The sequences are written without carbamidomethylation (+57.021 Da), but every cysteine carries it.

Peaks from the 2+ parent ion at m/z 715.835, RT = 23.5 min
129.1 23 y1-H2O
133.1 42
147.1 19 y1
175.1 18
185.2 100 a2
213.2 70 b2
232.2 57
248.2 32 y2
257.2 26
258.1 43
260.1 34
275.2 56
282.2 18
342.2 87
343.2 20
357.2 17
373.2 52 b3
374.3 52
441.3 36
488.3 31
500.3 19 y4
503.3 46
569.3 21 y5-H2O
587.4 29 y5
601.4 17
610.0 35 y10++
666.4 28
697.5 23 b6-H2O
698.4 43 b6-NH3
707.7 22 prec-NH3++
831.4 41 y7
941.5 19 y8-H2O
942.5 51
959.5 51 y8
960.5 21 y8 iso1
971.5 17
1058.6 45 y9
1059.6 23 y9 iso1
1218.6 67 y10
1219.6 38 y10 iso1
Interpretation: LVCVQDESHDTK 99%
Modified residues: only the fixed ones; Calculated monoisotopic mass: 1429.6507 Da; Share of listed intensity explained: 53%; From protein: cytochrome-b5 reductase (Tb07.13M20.760, Q57Y80); Residues: 44-55; Organism: Trypanosoma brucei; Neutral mass: 1429.655 Da

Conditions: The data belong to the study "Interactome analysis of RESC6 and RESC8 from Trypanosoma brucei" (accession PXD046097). Biological source: Trypanosoma brucei. The protease used was trypsin. Fragmentation: HCD; instrument: Orbitrap Fusion Lumos. Fragment tolerance: 0.5 m/z.